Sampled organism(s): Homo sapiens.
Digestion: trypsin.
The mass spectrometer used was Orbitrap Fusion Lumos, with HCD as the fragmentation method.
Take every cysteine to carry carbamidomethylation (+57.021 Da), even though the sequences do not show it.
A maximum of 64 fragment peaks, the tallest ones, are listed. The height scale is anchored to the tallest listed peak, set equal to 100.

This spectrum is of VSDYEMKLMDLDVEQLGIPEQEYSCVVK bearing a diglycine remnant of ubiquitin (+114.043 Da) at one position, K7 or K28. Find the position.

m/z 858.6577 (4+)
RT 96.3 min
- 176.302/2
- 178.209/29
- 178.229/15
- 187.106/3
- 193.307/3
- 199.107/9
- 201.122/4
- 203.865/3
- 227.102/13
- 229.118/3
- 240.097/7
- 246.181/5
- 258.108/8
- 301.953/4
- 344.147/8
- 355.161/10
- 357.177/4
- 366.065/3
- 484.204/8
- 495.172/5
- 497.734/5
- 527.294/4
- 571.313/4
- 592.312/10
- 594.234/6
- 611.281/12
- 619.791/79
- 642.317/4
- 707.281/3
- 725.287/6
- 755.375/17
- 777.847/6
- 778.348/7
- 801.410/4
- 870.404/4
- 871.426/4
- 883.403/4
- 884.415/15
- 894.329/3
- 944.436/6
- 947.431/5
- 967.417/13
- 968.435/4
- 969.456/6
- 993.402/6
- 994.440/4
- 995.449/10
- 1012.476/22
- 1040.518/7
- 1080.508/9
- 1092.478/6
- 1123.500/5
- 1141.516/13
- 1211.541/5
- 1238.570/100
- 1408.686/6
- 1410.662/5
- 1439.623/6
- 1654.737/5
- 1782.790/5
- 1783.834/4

Fits K7, not K28: y10^2 at 619.791, y8 at 1012.476 and y10 at 1238.570. The site is K7, that is, VSDYEMK[GG]LMDLDVEQLGIPEQEYSCVVK.

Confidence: 0.99
Annotated peaks:
| m/z | ion |
|---|---|
| 187.11 | b2 |
| 199.11 | internal PE-CO |
| 201.12 | internal DL-CO |
| 227.10 | internal PE |
| 229.12 | internal DL |
| 240.10 | internal EQ-H2O |
| 246.18 | y2 |
| 258.11 | internal EQ |
| 344.15 | internal DLD |
| 355.16 | internal PEQ |
| 357.18 | internal VEQ |
| 484.20 | internal PEQE |
| 495.17 | internal SDYE |
| 497.73 | y8-H2O^2 |
| 592.31 | y5 |
| 594.23 | b5 |
| 611.28 | y10-NH3^2 |
| 619.79 | y10^2 |
| 725.29 | b6 |
| 755.38 | y6 |
| 777.85 | b12^2 |
| 778.35 | b12^2 13C |
| 884.42 | y7 |
| 967.42 | b7 |
| 995.45 | y8-NH3 |
| 1012.48 | y8 |
| 1080.51 | b8 |
| 1123.50 | y9-H2O |
| 1141.52 | y9 |
| 1211.54 | b9 |
| 1238.57 | y10 |
| 1408.69 | y12 |
| 1782.79 | b14 |